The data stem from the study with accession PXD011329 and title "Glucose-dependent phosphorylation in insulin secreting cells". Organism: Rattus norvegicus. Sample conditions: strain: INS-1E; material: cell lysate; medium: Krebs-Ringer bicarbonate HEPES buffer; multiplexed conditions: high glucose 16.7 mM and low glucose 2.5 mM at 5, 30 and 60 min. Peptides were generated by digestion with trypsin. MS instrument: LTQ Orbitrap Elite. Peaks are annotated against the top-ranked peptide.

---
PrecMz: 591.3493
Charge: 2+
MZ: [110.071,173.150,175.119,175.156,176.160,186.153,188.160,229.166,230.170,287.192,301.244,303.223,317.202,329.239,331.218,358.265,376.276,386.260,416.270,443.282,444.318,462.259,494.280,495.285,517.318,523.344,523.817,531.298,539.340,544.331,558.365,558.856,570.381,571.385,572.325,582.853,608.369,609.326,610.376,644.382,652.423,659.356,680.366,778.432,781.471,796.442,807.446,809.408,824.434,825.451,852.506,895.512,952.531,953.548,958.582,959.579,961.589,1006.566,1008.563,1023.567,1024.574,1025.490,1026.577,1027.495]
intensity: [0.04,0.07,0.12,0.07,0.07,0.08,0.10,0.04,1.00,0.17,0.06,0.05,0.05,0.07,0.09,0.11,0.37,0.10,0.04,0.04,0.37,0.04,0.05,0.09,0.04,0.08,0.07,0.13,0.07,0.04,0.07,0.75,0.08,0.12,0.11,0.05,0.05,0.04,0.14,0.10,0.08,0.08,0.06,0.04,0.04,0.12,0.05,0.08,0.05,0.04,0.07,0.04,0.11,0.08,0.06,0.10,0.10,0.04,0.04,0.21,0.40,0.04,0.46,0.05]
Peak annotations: intact tag 230.170, b1 287.192, a2 358.265, y1 376.276, b2 386.260, b3 443.282, y2 523.344, a4 544.331, b4 572.325, y3 610.376, b5 659.356, y5-H2O 778.432, y5 796.442, y6 895.512
Peptide candidates:
* (+229.16)-GVGESFK(+229.16), 99%
Precursor error: -1.5 ppm; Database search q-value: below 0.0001; Protein: Hypoxia up-regulated protein 1 (Hyou1, Q63617); Organism: Rattus norvegicus; Observed mass: 1180.684 Da; Order not shown by the fragments: none